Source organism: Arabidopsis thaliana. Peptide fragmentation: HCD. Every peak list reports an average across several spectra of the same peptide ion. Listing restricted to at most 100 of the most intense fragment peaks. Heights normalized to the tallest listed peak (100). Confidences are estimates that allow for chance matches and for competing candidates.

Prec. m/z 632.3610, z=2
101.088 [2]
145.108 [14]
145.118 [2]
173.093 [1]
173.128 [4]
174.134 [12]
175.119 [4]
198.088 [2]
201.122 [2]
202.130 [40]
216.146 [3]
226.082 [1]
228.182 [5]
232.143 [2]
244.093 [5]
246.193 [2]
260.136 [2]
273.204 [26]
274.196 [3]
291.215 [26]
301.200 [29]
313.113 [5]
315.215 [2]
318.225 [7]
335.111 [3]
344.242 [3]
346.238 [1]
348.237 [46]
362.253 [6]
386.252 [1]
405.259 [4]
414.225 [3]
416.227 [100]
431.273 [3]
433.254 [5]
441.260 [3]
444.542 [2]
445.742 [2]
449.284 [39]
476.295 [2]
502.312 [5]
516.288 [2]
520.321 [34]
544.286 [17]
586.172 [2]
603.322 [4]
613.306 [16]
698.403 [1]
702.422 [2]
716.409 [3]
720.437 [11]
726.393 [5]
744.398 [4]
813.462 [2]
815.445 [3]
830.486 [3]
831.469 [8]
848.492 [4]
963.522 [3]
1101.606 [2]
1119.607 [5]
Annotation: y1 +K[iTRAQ4plex] (291.215), y2 +G (348.237), y3 +T (449.284), y4 +A (520.321), y6 +SI (720.437), y7 +Q (848.492), y8 +D (963.522), b1 +[iTRAQ4plex]-G (202.130), b2 +V (301.200), b3 +D (416.227), b4 +Q (544.286), b6 +SI (744.398), b7 +A (815.445), y3-H2O (431.273), y4-H2O (502.312), y6-H2O (702.422), y7-H2O (830.486), y7-NH3 (831.469), b5-H2O (613.306), b6-H2O (726.393), a1 (174.134), a2 (273.204), a4 (516.288), a6 (716.409), int AT (173.093), int SI-CO (173.128), int SI (201.122), int DQ (244.093), whole tag (145.108)
Proposed peptides:
#1 [iTRAQ4plex]-GVDQSIATGK[iTRAQ4plex], probability 0.99
Modifications: an iTRAQ 4-plex tag on the N-terminus and an iTRAQ 4-plex tag on K10; Molecular formula: C48[13C]6H94N14[15N]2O18; Calculated mass: 1262.7074 Da; Protein match: Putative ion channel POLLUX-like 1 (At5g02940, Q8VZM7); Organism: Arabidopsis thaliana